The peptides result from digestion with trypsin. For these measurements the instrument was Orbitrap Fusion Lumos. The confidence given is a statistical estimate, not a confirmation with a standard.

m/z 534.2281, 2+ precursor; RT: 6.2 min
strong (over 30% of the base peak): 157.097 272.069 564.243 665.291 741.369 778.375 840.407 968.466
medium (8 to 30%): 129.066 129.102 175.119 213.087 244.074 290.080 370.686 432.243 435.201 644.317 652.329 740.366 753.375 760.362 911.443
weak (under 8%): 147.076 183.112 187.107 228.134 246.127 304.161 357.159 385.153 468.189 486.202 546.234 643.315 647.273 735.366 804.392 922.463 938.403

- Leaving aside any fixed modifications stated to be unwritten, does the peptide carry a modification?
  Yes, the following: carbamidomethylation on C2.

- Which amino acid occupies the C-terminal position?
  R (arginine).

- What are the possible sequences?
  * EC(cam)LTEMER 0.99

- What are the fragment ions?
  175.119,y1
304.161,y2
435.201,y3
564.243,y4
665.291,y5
778.375,y6
938.403,y7
290.080,b2
546.234,y4-H2O
760.362,y6-H2O
272.069,b2-H2O
385.153,b3-H2O
486.202,b4-H2O

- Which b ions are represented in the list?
  b2.

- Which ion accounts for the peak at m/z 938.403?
  The signal at m/z 938.403 corresponds to y7, namely the last 7 residues (CLTEMER), charge 1+.

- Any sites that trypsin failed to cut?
  It has none.

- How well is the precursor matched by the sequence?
  The deviation from the calculated m/z of 534.2284 is -0.6 ppm.